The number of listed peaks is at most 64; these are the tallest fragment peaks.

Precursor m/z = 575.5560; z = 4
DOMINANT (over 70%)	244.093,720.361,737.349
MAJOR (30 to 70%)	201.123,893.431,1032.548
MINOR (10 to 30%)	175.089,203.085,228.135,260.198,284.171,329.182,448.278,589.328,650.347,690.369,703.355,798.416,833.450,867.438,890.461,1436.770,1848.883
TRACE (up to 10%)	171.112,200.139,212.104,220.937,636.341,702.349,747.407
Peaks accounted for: 589.328 -> y5, 720.361 -> y6, 833.450 -> y7, 1032.548 -> y10, 244.093 -> b3, 171.112 -> internal LG, 200.139 -> internal AK, 201.123 -> internal SL, 329.182 -> internal EAK
Potential peptides:
#1 AGDIPRETNSLLGAAIMNEAKK, probability 60%
Observed mass: 2298.195 Da

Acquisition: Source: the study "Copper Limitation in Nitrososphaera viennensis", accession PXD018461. Sample species: Nitrososphaera viennensis EN76. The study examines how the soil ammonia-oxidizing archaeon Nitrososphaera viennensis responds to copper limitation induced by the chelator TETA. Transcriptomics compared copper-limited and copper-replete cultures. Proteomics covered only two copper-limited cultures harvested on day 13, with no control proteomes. Protein digestion was performed with trypsin. Spectrometer: Q Exactive Plus. Fragment m/z values are singly charged equivalents where a charge could be assigned, and as recorded otherwise.